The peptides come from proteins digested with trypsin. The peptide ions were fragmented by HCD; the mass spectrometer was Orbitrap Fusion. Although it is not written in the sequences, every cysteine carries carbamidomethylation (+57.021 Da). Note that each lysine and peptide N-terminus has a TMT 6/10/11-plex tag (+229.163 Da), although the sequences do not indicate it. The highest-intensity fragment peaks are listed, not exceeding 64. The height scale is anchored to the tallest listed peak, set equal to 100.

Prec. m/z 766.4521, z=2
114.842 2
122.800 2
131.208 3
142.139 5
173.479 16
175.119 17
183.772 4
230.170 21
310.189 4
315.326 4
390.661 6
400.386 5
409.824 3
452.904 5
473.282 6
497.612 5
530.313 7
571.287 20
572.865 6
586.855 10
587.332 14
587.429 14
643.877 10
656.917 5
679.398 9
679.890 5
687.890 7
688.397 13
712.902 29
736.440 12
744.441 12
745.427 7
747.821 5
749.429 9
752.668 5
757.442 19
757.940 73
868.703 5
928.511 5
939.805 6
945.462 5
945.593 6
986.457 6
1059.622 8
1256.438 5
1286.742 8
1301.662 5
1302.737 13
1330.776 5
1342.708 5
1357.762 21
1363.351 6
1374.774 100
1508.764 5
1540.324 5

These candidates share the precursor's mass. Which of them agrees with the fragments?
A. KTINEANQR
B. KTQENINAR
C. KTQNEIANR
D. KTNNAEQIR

Result: B, KTQENINAR.

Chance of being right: 0.95
Peak annotations: y_1 = 175.12, intact tag = 230.17, y_4 = 473.28, b_5 2+ = 530.31, b_6 2+ = 586.86, y_5 = 587.33, b_1 = 587.43, b_7 2+ = 643.88, b_8 2+ = 679.40, precursor-H2O 2+ = 757.44, precursor-NH3 2+ = 757.94, y_8 = 945.46, b_4 = 945.59, b_5 = 1059.62, b_7 = 1286.74, b_8 = 1357.76